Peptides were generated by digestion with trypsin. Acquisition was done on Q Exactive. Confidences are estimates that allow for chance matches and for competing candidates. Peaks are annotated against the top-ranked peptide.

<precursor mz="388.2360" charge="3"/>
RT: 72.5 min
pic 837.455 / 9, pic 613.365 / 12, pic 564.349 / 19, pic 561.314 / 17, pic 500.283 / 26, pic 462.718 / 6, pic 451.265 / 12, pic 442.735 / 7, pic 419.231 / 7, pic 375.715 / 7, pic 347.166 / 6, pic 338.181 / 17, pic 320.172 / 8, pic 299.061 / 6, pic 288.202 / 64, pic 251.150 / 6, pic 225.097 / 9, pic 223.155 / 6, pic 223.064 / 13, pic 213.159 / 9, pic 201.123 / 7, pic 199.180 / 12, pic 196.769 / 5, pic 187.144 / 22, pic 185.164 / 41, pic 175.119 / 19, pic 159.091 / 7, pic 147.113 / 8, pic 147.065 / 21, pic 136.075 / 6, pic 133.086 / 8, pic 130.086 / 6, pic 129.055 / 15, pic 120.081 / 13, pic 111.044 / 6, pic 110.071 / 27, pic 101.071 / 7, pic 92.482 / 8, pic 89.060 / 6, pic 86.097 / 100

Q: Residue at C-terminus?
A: Arginine (R).

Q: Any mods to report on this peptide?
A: No modification to report.

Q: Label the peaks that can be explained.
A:
175.12 → y1 +R
288.20 → y2 +L
500.28 → y4 +PD
613.37 → y5 +L
375.72 → y6++ +H
837.46 → y7 +S
419.23 → y7++
213.16 → b2 +VL
185.16 → a2
201.12 → int. IS
223.16 → int. HL-CO
225.10 → int. SH
251.15 → int. HL
320.17 → int. ISH-H2O
338.18 → int. ISH
451.27 → int. LISH
86.10 → imm. L/I
110.07 → imm. H

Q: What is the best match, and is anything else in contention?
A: VLISHLPDLR (0.99)

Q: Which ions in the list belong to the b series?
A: b2.

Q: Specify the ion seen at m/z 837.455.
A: Ion: y7. m/z: 837.455. Corresponds to the last 7 residues (SHLPDLR), charge 1+.

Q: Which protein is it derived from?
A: phosphoenolpyruvate carboxykinase (GTP) (pck2, A0A8C4DW15), residues 247 to 256.

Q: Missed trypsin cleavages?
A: Count: 0.